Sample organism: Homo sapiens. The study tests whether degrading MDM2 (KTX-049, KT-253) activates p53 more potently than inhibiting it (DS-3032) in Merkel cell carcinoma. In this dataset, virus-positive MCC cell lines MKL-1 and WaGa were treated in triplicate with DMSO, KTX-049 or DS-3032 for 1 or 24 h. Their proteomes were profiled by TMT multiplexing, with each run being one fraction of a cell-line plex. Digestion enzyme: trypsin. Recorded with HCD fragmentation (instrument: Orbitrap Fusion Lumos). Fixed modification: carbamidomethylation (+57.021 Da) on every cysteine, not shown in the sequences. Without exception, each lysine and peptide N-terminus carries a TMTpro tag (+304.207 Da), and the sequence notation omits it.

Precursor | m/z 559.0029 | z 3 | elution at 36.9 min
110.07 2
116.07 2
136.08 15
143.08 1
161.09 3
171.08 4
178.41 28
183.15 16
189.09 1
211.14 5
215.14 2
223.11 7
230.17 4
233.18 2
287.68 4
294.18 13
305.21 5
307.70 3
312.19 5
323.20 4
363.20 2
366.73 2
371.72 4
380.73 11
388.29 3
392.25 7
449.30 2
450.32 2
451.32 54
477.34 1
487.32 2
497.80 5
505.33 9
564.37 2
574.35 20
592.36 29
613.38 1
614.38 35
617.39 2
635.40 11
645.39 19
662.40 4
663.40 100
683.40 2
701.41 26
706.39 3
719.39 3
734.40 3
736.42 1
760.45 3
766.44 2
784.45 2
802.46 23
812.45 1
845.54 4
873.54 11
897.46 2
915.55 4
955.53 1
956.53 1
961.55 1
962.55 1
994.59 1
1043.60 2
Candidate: SLSAPLTSYK
ID confidence: high, 99%
Close rivals: -
PTMs: only the fixed ones
Matched intensity: 80%
Bonds covered: 9 of 9
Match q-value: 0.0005
Source protein: Leucine--tRNA ligase, cytoplasmic (LARS1, Q9P2J5)
Measured neutral mass: 1673.987 Da
Peak identities:
663.40 b4
451.32 y1
614.38 y2
592.36 b3
701.41 y3
802.46 y4
574.35 b3-H2O
645.39 b4-H2O
183.15 int PL-CO
136.08 imm(Y)
294.18 int PLT-H2O
873.54 b6
635.40 a4
505.33 b2
392.25 b1
312.19 int PLT
497.80 y6-H2O(2+)
211.14 int PL
305.21 whole tag
171.08 int TS-H2O
845.54 a6
915.55 y5
307.70 y2(2+)
161.09 int TS-CO
760.45 b5
487.32 b2-H2O
215.14 int LT
784.45 y4-H2O
1043.60 b8-H2O
683.40 y3-H2O
564.37 a3
189.09 int TS
477.34 a2
994.59 y6-H2O